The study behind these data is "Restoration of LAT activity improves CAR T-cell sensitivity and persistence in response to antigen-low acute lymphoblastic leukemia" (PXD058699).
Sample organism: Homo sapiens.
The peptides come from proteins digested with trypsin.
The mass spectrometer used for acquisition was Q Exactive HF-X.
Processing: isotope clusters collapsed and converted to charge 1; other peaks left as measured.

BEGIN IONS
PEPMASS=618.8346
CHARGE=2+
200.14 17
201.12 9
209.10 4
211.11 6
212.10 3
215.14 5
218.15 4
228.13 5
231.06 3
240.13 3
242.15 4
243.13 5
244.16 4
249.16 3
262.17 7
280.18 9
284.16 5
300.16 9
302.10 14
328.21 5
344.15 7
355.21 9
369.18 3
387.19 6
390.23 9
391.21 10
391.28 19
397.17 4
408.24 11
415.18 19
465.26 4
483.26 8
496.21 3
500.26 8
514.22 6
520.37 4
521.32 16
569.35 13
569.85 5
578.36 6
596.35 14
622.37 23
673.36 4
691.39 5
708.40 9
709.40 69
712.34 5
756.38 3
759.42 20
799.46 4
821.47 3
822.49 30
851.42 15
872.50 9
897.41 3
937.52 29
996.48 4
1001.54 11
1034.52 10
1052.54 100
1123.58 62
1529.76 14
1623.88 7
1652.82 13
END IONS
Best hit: LADDLSTLQEK(+4) (0.99)
Formula: C52H85[2H]4N13O21
Intensity explained: 63%
Bond coverage: 9 of 10
Protein: Nuclear mitotic apparatus protein 1 (NUMA1, Q14980)
Location: 898-908
Organism: Homo sapiens
Observed mass: 1235.655 Da
Stretches of unproven order: E10-K11
Fragment matches: 201.12 -> int LS, 215.14 -> int TL, 231.06 -> int DD, 242.15 -> int LQ, 262.17 -> y2-H2O, 280.18 -> y2, 300.16 -> b3, 302.10 -> int ADD, 344.15 -> int DDL, 355.21 -> y6²⁺, 387.19 -> a4, 390.23 -> y3-H2O, 391.21 -> y3-NH3, 397.17 -> b4-H2O, 408.24 -> y3, 415.18 -> b4, 521.32 -> y4, 622.37 -> y5, 691.39 -> y6-H2O, 709.40 -> y6, 822.49 -> y7, 937.52 -> y8, 1034.52 -> y9-H2O, 1052.54 -> y9, 1123.58 -> y10